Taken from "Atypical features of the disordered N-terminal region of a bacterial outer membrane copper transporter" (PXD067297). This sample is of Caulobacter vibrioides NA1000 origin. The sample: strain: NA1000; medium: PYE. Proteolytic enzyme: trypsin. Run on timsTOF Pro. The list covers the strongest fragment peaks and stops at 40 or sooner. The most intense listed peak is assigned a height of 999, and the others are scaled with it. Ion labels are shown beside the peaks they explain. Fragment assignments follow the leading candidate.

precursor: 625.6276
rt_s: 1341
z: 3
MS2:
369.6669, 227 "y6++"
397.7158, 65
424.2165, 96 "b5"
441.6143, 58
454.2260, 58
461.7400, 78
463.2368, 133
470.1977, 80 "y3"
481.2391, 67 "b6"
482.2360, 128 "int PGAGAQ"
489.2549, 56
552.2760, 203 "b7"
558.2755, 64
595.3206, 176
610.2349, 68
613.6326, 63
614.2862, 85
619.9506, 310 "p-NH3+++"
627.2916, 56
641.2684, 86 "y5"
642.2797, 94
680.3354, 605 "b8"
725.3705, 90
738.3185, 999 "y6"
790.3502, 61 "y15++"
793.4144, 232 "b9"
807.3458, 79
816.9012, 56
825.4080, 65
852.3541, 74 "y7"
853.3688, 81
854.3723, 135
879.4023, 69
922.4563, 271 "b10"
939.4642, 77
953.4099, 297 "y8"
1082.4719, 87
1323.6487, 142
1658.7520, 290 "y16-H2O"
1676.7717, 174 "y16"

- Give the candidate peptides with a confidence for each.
  PTPGAGAQIETNPGNC[+57.0215]YK (99%)

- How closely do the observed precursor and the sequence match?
  Expected m/z 625.6282; deviation -1.0 ppm.